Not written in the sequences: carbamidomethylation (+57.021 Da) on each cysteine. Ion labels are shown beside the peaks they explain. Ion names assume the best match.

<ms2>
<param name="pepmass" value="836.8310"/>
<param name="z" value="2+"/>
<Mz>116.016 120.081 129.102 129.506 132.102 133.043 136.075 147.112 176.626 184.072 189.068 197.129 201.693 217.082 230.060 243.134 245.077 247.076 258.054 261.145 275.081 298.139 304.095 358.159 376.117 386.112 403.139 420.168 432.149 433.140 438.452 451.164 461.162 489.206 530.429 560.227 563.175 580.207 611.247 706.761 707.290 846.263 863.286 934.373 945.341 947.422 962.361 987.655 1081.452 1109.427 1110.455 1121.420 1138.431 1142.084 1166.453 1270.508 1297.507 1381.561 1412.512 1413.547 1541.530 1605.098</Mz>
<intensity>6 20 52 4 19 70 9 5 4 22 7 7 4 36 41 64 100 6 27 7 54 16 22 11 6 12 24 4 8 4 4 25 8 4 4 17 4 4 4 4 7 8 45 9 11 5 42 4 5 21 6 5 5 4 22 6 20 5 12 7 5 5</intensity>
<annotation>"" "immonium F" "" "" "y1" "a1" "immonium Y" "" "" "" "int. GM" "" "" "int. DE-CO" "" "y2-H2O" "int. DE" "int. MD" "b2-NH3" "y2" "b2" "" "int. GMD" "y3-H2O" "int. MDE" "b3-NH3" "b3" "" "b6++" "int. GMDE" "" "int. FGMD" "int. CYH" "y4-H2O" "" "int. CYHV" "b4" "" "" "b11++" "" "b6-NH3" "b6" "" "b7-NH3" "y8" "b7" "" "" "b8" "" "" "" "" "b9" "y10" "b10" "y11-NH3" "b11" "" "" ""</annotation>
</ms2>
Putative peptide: CNQCYHVFGMDEL [very strong, 99%]
Elemental formula: C70H101N19O23S3; Theoretical neutral mass: 1671.6480 Da; Precursor error: -0.3 ppm; Explained intensity: 76%; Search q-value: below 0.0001; Source protein: Uncharacterized protein (NVIE_001980, A0A060HLB7); Position in protein: 33-45; Protein's organism: Nitrososphaera viennensis

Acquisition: The sample originates from Nitrososphaera viennensis EN76. Recorded for this sample: strain: EN76; material: cells; treatment: copper limitation (TETA chelator); time: 13 days; extract: TRIzol protein extract. enzyme=trypsin. The instrument used was Q Exactive Plus. Where isotope peaks gave a fragment's charge, it was converted to its singly charged m/z.